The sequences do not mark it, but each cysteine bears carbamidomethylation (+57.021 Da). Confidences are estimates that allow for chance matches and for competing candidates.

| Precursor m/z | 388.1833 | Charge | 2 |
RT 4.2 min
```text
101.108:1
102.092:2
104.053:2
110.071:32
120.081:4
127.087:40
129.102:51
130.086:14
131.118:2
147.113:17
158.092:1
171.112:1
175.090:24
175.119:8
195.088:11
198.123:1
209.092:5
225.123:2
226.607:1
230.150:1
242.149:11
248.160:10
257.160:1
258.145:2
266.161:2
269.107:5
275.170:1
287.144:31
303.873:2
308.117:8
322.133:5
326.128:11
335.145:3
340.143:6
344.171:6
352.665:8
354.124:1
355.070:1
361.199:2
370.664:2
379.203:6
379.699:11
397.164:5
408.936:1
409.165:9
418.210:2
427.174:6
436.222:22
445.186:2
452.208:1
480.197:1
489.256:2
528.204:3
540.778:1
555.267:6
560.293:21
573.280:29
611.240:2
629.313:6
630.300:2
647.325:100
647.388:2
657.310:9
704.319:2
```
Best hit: AMHGMTK
Probability: 0.99
Close rivals: -
Formula: C31H54N10O9S2
Theoretical neutral mass: 774.3517 Da
Precursor error: +0.5 ppm
Share of listed intensity explained: 50%
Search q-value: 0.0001
Protein match: Probable bifunctional dTTP/UTP pyrophosphatase/methyltransferase protein (ASMTL, O95671)
Position in protein: 431-437
Order taken from the database: none
Fragment ions:
129.102	y1-18
110.071	immonium H
287.144	y5^2
573.280	y5
175.090	a2
436.222	y4
147.113	y1
130.086	y1-17
326.128	internal-MHG
248.160	y2
352.665	y6^2
555.267	y5-18
340.143	b3
379.203	y3
427.174	internal-HGMT
397.164	b4
322.133	b3-18
528.204	b5
611.240	b6-18
704.319	y6
104.053	immonium M
418.210	y4-18
101.108	immonium K
230.150	y2-18

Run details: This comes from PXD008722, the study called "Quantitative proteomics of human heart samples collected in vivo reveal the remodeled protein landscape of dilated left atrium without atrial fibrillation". The sample was obtained from Homo sapiens. The sample: material: right atrium biopsy; clinical group: mitral valve regurgitation; fraction: 7. The proteins underwent trypsin digestion. Acquisition: HCD on Q Exactive.